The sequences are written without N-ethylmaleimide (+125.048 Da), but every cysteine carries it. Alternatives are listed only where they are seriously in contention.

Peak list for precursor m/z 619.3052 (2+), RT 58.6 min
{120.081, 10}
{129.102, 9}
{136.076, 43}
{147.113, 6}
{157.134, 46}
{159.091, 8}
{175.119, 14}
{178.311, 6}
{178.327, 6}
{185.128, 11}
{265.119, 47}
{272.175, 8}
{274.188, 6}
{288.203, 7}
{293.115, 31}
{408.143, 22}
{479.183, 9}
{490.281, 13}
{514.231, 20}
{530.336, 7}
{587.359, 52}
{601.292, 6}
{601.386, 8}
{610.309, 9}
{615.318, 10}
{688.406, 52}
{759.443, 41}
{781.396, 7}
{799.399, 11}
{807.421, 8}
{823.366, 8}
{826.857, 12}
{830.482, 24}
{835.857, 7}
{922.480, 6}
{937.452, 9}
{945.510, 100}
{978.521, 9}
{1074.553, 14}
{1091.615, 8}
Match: YEDAASALEIR - 0.99
Elemental formula: C53H84N14O20
Monoisotopic mass: 1236.5986 Da
Mass error: -2.2 ppm
Explained intensity: 66%
Cleavages seen: 8 of 10
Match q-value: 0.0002
Neutral mass: 1236.596 Da
Peak assignments:
mz,ion
136.076,Imm-Y
157.134,internal-AL-CO
175.119,y1
185.128,internal-AL
265.119,a2
288.203,y2
293.115,b2
408.143,b3
479.183,b4
530.336,y4
610.309,p-H2O++
688.406,y6
759.443,y7
830.482,y8
945.510,y9
1074.553,y10

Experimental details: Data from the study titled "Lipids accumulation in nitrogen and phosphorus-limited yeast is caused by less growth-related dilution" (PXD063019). Species listed for the study: Yarrowia lipolytica and Rhodotorula toruloides. The sample: strain: IFO0880; material: cells; method: label-free data-dependent acquisition, Orbitrap Fusion Lumos. Cleavage enzyme: trypsin. Fragmentation method: HCD.